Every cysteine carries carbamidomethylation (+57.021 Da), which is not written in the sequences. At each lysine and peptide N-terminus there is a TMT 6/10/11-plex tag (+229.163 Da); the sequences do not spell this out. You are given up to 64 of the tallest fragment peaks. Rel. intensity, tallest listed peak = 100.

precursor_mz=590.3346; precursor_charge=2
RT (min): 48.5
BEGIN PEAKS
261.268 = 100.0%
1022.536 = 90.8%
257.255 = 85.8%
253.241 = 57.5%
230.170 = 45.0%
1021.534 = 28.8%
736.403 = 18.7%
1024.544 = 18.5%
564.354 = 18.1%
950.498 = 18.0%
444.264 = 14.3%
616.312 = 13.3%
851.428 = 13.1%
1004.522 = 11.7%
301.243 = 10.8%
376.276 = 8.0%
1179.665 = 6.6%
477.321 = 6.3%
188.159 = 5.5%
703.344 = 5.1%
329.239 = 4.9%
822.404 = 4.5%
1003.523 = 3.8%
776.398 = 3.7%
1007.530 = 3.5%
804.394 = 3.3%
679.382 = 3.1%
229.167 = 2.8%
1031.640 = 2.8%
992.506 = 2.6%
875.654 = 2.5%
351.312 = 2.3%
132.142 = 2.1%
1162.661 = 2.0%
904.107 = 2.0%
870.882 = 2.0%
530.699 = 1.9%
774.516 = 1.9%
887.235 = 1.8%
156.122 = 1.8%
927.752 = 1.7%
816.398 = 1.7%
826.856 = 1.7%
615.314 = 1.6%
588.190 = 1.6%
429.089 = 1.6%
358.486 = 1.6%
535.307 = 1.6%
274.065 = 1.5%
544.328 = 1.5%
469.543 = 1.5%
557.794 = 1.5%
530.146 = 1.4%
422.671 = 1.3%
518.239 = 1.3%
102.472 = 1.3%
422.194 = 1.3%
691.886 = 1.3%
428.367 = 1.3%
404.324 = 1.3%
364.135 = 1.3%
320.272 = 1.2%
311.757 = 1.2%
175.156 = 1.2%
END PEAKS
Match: VDGDSTK
Match confidence: firm, 99%
Lower-ranked matches: none found
Error: -0.2 ppm; Cleavages seen: 6 of 6; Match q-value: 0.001; From protein: Alpha-galactosidase (MGAL_10B030164, A0A8B6FIB0); Protein positions: 73-79; Organism: Mytilus galloprovincialis
Annotation: 376.276 (y1) | 477.321 (y2) | 564.354 (y3) | 679.382 (y4) | 736.403 (y5) | 851.428 (y6) | 329.239 (b1) | 444.264 (b2) | 616.312 (b4) | 703.344 (b5) | 804.394 (b6) | 301.243 (a1) | 776.398 (a6) | 1179.665 (p) | 230.170 (whole tag)

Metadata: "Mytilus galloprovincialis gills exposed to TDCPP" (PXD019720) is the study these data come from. Biological source: Mytilus galloprovincialis. Sample conditions: run type: fraction series; material: gills; mixed conditions: control, solvent control (acetone) and TDCPP 10 µg/L at 7 and 28 days; extract: high pH reversed-phase peptide fraction; fraction: fraction 2. The protease used was trypsin. These spectra were measured on LTQ Orbitrap Elite.